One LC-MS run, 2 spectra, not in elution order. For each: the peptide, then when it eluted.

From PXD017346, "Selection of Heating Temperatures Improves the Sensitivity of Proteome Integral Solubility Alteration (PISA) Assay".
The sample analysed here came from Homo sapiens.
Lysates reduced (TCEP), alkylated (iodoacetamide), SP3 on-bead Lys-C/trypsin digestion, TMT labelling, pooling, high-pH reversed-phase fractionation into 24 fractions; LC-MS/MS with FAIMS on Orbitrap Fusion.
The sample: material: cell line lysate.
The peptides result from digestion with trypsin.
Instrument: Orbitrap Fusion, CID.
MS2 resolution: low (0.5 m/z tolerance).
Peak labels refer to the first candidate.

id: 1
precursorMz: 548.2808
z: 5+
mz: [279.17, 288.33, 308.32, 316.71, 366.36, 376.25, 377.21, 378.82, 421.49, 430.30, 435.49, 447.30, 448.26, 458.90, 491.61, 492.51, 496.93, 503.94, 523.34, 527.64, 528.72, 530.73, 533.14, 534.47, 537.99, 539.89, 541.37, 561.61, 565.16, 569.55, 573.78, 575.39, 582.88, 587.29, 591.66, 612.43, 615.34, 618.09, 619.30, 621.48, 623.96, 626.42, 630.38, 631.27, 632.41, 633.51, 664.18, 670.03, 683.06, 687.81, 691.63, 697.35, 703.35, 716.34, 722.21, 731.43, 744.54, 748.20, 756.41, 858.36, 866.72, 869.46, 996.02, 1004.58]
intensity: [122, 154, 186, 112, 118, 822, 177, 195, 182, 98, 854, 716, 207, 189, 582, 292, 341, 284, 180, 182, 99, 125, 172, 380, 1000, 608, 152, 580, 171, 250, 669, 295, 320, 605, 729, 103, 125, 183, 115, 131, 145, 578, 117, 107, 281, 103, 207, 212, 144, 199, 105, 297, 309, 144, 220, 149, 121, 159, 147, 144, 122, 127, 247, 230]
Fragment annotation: y1 = 376.25 | y2 = 447.30 | y3 = 575.39 | y3²⁺ = 288.33 | y4 = 632.41 | y5 = 731.43 | y5²⁺ = 366.36 | y7²⁺ = 503.94 | y8²⁺ = 561.61 | y10²⁺ = 683.06 | b7 = 756.41 | b7²⁺ = 378.82 | b8 = 869.46 | b8²⁺ = 435.49 | b10²⁺ = 573.78 | b11²⁺ = 630.38 | b13²⁺ = 744.54 | b15²⁺ = 866.72 | y4-NH3 = 615.34 | y2-NH3 or y6²⁺ = 430.30 | y1 isotope = 377.21 | y2 isotope = 448.26 | y4 isotope = 633.51
Sequence: TSRPENAIIYNNNEDFQVGQAK[TMT6plex] (confident, 99%)
Recorded at 14.3 min

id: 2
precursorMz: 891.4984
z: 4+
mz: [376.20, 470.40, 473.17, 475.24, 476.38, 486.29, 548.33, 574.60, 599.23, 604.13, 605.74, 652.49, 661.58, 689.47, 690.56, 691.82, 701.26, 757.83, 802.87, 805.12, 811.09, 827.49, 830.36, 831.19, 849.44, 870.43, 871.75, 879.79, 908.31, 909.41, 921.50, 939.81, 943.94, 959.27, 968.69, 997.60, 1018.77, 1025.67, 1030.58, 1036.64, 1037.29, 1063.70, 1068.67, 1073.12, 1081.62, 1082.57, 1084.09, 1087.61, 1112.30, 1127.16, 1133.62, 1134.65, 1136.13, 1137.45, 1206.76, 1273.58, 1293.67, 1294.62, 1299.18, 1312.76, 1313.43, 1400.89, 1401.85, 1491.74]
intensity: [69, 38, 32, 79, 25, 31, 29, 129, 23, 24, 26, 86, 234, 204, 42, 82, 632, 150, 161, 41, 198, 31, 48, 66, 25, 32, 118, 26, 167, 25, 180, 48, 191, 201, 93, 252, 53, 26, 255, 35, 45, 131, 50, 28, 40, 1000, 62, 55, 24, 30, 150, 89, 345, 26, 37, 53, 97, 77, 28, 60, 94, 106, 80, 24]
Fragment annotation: y1 = 376.20 | y3 = 574.60 | y4 = 689.47 | y5 = 802.87 | y6 = 939.81 | y6²⁺ = 470.40 | y9²⁺ = 604.13 | y10²⁺ = 652.49 | y11 = 1400.89 | y11²⁺ = 701.26 | y12²⁺ = 879.79 | y13²⁺ = 908.31 | y14²⁺ = 943.94 | y15²⁺ = 1036.64 | y15³⁺ = 691.82 | y17²⁺ = 1136.13 | y17³⁺ = 757.83 | y18³⁺ = 811.09 | y19²⁺ = 1273.58 | y22³⁺ = 968.69 | b4 = 548.33 | b5 = 661.58 | b7 = 871.75 | b8 = 1018.77 | b9 = 1133.62 | b10 = 1293.67 | b12 = 1491.74 | b16²⁺ = 1082.57 | b21²⁺ = 1312.76 | b23³⁺ = 959.27 | b24³⁺ = 997.60 | b25³⁺ = 1030.58 | b26³⁺ = 1063.70 | b22³⁺ or y6-H2O = 921.50 | y4 isotope = 690.56 | b9 isotope = 1134.65 | b10 isotope = 1294.62 | y11 isotope = 1401.85
Sequence: [TMT6plex]-SGSSLPLFDC[Carbamidomethyl]PTWAGK[TMT6plex]PPPGLHLDVVK[TMT6plex] (confident, 99%)
Recorded at 52.2 min